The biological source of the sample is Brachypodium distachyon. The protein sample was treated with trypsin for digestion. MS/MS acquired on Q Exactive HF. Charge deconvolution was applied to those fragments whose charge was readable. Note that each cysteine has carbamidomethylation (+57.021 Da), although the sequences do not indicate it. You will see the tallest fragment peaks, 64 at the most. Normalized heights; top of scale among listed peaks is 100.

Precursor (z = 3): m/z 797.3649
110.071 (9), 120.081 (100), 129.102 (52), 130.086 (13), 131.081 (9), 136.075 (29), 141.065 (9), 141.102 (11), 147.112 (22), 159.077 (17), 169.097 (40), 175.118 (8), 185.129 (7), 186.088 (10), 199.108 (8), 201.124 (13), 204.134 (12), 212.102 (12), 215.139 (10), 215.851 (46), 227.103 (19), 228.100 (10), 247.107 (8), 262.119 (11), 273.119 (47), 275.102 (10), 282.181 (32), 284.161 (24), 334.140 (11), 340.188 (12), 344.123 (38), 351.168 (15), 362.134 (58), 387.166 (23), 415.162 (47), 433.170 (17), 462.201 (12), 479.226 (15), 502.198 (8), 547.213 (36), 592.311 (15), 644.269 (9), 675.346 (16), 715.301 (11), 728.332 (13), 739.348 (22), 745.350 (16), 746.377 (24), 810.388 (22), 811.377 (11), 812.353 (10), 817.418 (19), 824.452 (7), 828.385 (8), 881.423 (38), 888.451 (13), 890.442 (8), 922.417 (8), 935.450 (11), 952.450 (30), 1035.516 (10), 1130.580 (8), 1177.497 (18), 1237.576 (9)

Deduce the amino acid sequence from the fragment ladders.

From precursor m/z 797.3649 and charge 3+, the neutral mass comes to 2389.073 Da.

For the y series, read from the C-terminus and start from water plus a proton (19.018):
y1 147.112: +128.094 = K
y2 204.134: +57.022 = G
y3 351.168: +147.034 = M(+15.99)
y4 479.226: +128.058 = Q
y5 592.311: +113.085 = L/I
y6 739.348: +147.037 = M(+15.99)
y7 810.388: +71.040 = A
y8 881.423: +71.035 = A
y9 952.450: +71.027 = A
Step from the last y ion to MH+: 1437.63 = a gap (residues unknown)

The b ladder begins at 1.007 (a proton) and is read from the N-terminus:
b ion 275.102: +274.095 = a gap (residues unknown)
b ion 362.134: +87.032 = S
b ion 433.170: +71.036 = A
b ion 547.213: +114.043 = N
b ion 644.269: +97.056 = P
b ion 715.301: +71.032 = A
b ion 828.385: +113.084 = L/I

Across the two ladders, b 828.385 to the complement of y 952.450: 610.25 = a gap (residues unknown)

Partial sequence: (274.095 Da)SANPAL(610.25 Da)AAAM(+15.99)LQM(+15.99)GK. Each L may be isoleucine.

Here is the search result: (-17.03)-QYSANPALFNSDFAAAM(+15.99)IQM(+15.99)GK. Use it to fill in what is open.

- (-17.03)-QY: calculated 274.095, observed 274.095
- FNSDF: calculated 610.239, observed 610.25
The whole peptide comes to 2389.072 Da, against 2389.073 measured.

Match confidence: near certain
Assigned peaks: 147.112 y1; 204.134 y2; 351.168 y3; 479.226 y4; 592.311 y5; 739.348 y6; 810.388 y7; 881.423 y8; 952.450 y9; 275.102 b2; 362.134 b3; 433.170 b4; 547.213 b5; 644.269 b6; 715.301 b7; 828.385 b8; 129.102 y1-H2O; 130.086 y1-NH3; 462.201 y4-NH3; 675.346 y6-CH4SO; 817.418 y8-CH4SO; 1237.576 y12-CH4SO; 344.123 b3-H2O; 415.162 b4-H2O; 247.107 a2; 334.140 a3; 131.081 internal SA-CO; 141.065 internal SA-H2O; 141.102 internal PA-CO; 159.077 internal SA; 169.097 internal PA; 185.129 internal AL; 186.088 internal AN; 212.102 internal NP; 262.119 internal FN; 273.119 internal SAN; 282.181 internal PAL; 120.081 imm F; 136.075 imm Y